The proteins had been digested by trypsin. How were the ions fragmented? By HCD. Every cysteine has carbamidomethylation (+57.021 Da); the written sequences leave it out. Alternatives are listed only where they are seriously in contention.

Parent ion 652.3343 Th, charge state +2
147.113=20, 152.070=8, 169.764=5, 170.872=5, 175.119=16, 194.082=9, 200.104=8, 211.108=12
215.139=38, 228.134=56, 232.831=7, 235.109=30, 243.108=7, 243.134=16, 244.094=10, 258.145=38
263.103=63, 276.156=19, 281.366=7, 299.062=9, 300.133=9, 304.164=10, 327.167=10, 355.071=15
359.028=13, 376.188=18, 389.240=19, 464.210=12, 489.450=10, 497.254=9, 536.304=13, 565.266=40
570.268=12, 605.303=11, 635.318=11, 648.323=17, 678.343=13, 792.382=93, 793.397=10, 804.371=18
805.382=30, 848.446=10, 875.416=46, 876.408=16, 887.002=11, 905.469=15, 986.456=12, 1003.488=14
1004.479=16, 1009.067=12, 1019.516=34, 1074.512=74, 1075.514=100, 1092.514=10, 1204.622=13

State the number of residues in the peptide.
12 residues in total.

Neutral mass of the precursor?
1302.654 Da, i.e. (m/z − 1.00728) × 2.

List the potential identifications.
* VGQNLNLTDSSR	0.98

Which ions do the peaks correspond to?
175.119 → y1
464.210 → y4
678.343 → y6
792.382 → y7
905.469 → y8
1019.516 → y9

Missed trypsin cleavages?
Count: 0.